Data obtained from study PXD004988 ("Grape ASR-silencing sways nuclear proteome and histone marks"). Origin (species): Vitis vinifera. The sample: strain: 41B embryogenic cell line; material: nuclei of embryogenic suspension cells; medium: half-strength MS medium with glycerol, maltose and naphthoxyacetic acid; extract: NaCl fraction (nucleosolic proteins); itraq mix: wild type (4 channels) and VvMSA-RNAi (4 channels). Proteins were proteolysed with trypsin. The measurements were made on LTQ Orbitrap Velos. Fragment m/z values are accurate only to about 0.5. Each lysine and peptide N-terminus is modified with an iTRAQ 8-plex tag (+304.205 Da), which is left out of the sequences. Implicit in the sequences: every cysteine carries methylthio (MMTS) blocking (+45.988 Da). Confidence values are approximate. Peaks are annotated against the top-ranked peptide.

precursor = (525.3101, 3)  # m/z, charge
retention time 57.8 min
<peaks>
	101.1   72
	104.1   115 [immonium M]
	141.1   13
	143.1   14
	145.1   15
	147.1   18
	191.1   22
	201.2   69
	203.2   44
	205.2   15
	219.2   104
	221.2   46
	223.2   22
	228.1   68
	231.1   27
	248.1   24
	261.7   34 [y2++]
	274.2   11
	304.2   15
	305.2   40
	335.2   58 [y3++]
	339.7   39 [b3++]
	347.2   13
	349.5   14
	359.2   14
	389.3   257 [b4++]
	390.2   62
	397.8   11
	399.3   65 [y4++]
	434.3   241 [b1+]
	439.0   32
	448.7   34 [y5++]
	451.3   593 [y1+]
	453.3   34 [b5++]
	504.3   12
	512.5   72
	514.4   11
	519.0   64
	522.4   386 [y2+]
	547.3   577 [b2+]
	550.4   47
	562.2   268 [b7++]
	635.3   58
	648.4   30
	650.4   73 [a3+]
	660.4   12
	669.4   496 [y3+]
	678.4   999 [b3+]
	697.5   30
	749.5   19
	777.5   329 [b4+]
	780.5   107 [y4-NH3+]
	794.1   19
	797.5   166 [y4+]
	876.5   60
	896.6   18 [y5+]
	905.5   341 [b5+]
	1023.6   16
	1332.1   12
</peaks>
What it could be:
1) EIMVQFAK	0.99
Modifications: only the fixed ones | Precursor error: -4.7 ppm | Matched intensity: 81% | Bonds covered: 7 of 7 | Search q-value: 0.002 | Precursor neutral mass: 1572.908 Da | Residues the ladder does not order: none